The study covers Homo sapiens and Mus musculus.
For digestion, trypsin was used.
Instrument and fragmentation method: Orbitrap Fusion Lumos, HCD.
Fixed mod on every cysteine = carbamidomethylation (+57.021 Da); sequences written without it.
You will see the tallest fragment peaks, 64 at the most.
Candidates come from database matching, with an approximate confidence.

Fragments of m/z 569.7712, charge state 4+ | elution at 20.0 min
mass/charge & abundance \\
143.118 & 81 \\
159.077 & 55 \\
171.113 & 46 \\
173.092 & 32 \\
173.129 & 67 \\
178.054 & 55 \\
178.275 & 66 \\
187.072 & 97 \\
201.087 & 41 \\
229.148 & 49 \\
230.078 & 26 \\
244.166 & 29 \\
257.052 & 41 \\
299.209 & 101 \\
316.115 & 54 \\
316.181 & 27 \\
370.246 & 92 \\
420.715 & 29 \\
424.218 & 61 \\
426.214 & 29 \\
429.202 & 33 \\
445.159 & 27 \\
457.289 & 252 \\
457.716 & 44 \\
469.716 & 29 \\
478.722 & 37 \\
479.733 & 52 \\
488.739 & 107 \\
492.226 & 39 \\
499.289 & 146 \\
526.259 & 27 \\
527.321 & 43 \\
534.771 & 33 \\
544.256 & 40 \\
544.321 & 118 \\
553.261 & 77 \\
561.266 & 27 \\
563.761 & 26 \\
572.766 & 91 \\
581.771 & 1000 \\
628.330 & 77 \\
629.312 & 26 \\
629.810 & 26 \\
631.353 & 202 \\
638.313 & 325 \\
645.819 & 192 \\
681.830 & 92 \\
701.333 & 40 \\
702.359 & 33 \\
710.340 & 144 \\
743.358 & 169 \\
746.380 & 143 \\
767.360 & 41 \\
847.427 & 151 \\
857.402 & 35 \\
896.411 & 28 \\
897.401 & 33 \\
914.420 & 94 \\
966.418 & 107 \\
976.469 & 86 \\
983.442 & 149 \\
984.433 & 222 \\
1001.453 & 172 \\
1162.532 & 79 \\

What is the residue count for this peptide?
Residue count: 22.

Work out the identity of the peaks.
457.289 y4
229.148 y4^2
544.321 y5
631.353 y6
316.181 y6^2
746.380 y7
847.427 y8
424.218 y8^2
976.469 y9
488.739 y9^2
553.261 y10^2
1162.532 y11
581.771 y11^2
638.313 y12^2
681.830 y13^2
710.340 y14^2
767.360 y15^2
299.209 b3
370.246 b4
499.289 b5
628.330 b6
743.358 b7
857.402 b8
429.202 b8^2
914.420 b9
457.716 b9^2
1001.453 b10
479.733 y9-18^2
544.256 y10-18^2
572.766 y11-18^2
629.312 y12-18^2
701.333 y14-18^2
896.411 b9-18
897.401 b9-17
983.442 b10-18
984.433 b10-17
492.226 b10-18^2
143.118 AV-28 internal
159.077 GE-28 internal
171.113 AV internal
173.092 AE-28 internal
187.072 GE internal
201.087 AE internal
230.078 DN internal
316.115 GEE internal
445.159 AEED internal
629.810 y12-18^2 M+1

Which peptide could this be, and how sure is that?
KAVAEEDNGSIGEETDSSPGRK
Estimated confidence: near certain, 99%

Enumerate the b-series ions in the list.
b3, b4, b5, b6, b7, b8, b9 and b10.

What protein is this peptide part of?
Stromal interaction molecule 1 (STIM1, Q13586, Homo sapiens), residues 651 to 672.

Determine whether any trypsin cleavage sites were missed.
2 skipped, after K1 and R21.